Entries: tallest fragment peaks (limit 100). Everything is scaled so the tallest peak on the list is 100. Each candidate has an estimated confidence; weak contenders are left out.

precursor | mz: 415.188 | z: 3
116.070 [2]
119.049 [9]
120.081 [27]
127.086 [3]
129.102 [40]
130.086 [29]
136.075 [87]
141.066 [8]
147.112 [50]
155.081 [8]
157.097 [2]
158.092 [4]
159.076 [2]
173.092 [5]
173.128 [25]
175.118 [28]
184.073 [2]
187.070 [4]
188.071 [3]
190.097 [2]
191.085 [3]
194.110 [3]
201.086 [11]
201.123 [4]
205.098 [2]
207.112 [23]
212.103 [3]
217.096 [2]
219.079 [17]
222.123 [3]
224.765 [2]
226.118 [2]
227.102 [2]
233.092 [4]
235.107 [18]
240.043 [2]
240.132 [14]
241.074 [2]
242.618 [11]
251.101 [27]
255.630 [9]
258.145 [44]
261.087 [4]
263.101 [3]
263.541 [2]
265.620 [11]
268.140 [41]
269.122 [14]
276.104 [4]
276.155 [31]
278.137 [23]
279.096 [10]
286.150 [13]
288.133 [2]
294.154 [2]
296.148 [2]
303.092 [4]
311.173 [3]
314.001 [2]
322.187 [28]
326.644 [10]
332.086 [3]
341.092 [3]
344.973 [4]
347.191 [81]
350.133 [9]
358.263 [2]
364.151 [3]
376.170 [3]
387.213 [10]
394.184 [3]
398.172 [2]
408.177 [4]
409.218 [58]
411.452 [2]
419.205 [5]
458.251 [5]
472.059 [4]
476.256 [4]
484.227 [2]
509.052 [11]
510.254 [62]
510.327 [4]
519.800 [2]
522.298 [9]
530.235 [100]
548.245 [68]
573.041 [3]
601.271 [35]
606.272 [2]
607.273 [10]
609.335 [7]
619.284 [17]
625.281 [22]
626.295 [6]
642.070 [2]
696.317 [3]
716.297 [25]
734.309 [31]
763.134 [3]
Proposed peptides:
1. ERFDADYAEK, probability 90%
Mods: none
Monoisotopic mass: 1242.5517 Da
Share of listed intensity explained: 70%
Precursor neutral mass: 1242.542 Da
Residues whose order the peaks leave open: E1-R2, F3-D4
Peak annotations:
- 120.08: immonium F
- 129.10: y1-H2O
- 130.09: y1-NH3
- 136.08: immonium Y
- 147.11: y1
- 159.08: internal-DA-CO
- 173.09: internal-AE-CO
- 187.07: internal-DA
- 201.09: internal-AE
- 207.11: internal-YA-CO
- 235.11: internal-YA
- 251.10: internal-DY-CO
- 255.63: y4²⁺
- 258.15: y2-H2O
- 263.10: internal-FD
- 265.62: b4-H2O²⁺
- 268.14: b2-H2O
- 269.12: b2-NH3
- 276.16: y2
- 279.10: internal-DY
- 286.15: b2
- 347.19: y3
- 350.13: internal-ADY
- 364.15: internal-YAE
- 419.21: internal-RFD
- 510.25: y4
- 530.24: b4-H2O
- 548.25: b4
- 601.27: b5-H2O
- 607.27: y5-H2O
- 619.28: b5
- 625.28: y5
- 696.32: y6
- 716.30: b6-H2O
- 734.31: b6

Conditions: Organism: Homo sapiens. Fragmentation technique: HCD.